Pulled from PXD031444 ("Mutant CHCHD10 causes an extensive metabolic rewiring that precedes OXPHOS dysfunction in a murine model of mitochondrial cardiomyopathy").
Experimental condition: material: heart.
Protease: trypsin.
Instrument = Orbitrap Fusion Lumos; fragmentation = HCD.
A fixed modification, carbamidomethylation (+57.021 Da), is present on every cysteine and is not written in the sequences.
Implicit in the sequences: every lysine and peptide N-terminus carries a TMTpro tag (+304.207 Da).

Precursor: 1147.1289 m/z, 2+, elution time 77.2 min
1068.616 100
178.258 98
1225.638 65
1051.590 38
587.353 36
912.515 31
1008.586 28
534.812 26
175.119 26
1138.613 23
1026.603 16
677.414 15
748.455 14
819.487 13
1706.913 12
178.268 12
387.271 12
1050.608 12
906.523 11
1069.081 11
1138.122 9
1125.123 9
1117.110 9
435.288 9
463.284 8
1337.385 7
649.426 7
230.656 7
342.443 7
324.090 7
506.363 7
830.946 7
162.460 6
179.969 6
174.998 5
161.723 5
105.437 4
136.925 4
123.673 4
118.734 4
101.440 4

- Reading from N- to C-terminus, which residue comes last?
  Arginine (R).

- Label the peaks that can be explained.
  y1 175.119, y3 387.271, y5 587.353, y9 1068.616, y9^2 534.812, b2 463.284, b4 677.414, b5 748.455, b6 819.487, b7 906.523, b10 1225.638, b14 1706.913, y9-H2O 1050.608, y9-NH3 1051.590, a2 435.288, precursor-H2O^2 1138.122, precursor-NH3^2 1138.613

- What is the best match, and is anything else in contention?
  GTITAASGFDPLRDAEVLR - firm

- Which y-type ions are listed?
  y1, y3, y5 and y9.

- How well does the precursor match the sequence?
  We calculate m/z 1147.1272, so the error is +1.5 ppm.